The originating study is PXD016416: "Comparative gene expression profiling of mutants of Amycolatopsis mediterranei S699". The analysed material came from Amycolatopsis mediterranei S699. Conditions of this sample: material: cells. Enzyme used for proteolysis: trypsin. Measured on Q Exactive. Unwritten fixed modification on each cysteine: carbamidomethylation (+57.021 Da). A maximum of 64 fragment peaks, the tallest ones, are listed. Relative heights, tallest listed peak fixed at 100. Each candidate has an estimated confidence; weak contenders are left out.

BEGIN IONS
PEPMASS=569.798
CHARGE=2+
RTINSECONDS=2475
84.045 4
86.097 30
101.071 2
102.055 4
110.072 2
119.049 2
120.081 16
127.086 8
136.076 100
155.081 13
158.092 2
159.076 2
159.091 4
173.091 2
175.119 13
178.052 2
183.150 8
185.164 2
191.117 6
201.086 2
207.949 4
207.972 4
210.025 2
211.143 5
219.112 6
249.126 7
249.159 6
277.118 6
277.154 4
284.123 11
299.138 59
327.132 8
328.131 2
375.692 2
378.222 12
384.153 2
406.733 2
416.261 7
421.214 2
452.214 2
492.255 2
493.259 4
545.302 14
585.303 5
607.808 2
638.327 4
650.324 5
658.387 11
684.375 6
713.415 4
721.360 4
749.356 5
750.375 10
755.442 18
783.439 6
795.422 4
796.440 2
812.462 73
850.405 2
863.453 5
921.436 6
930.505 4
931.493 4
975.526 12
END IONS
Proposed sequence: YYGPLEQLR
Conf.: very high, 99%
Runners-up: none
Molecular formula: C53H79N13O15; Monoisotopic mass: 1137.5819 Da; Bond coverage: 7 of 8; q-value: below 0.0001; Protein match: ABC transport system ATP-binding protein (RAM_40830, A0A9R0UDB1); Position in protein: 214-222; Protein's organism: Amycolatopsis mediterranei; Precursor neutral mass: 1137.581 Da; Order taken from the database: Q7-L8
Interpreted peaks:
| m/z | ion |
|---|---|
| 84.045 | immonium E-H2O |
| 86.097 | immonium L/I |
| 101.071 | immonium Q |
| 102.055 | immonium E |
| 127.086 | int(GP-CO) |
| 136.076 | immonium Y |
| 155.081 | int(GP) |
| 158.092 | y1-NH3 |
| 175.119 | y1 |
| 183.150 | int(PL-CO) |
| 211.143 | int(PL) |
| 299.138 | a2 |
| 327.132 | b2 |
| 378.222 | y6++ |
| 384.153 | b3 |
| 406.733 | y7++ |
| 416.261 | y3 |
| 545.302 | y4 |
| 658.387 | y5 |
| 755.442 | y6 |
| 812.462 | y7 |
| 975.526 | y8 |